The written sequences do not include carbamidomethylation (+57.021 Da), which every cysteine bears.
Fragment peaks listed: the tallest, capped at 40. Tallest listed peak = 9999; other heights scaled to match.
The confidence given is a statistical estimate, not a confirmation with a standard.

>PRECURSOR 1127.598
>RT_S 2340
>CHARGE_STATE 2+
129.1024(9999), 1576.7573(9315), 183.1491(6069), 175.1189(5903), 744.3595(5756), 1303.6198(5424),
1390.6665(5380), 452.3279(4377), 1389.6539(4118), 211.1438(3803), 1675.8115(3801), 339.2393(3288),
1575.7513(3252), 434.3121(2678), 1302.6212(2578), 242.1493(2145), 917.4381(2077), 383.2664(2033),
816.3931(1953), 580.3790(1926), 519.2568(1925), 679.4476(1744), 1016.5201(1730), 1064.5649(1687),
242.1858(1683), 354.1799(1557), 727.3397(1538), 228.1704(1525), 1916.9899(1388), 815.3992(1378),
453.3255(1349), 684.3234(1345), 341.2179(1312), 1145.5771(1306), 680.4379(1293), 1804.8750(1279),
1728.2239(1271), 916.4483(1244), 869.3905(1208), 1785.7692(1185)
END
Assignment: PLKLQVWSGTEVTAPQGATDR
Probability: 99%
Close rivals: nothing close
PTMs: none; Chemical formula: C99H160N28O32; Explained intensity: 54%; Cleavages seen: 12 of 20
Ions assigned: 175.1189 (y_1), 183.1491 (a_2), 211.1438 (b_2), 242.1493 (internal LQ), 242.1858 (internal LK), 339.2393 (b_3), 341.2179 (internal LQV), 434.3121 (b_4-H2O), 452.3279 (b_4), 519.2568 (y_5), 580.3790 (b_5), 679.4476 (b_6), 727.3397 (y_7-NH3), 744.3595 (y_7), 815.3992 (y_8), 916.4483 (y_9), 1302.6212 (y_13), 1389.6539 (y_14), 1390.6665 (y_14 13C), 1575.7513 (y_15)

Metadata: Sample details: run type: standard. Method used for fragmentation: HCD. The peptides are synthetic standards.